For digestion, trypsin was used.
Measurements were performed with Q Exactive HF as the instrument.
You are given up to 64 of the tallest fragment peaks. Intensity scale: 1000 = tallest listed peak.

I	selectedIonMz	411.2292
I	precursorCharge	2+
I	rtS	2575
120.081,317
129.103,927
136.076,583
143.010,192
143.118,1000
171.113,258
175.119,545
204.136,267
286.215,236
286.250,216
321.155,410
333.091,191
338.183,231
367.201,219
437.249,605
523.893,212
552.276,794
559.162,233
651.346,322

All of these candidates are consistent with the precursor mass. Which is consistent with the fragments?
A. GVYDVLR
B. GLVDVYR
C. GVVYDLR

B

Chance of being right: 0.99
Matched peaks: {"136.076": "imm Y", "143.118": "a2", "171.113": "b2", "175.119": "y1", "321.155": "y2-NH3", "338.183": "y2", "367.201": "b4-H2O", "437.249": "y3", "552.276": "y4", "651.346": "y5"}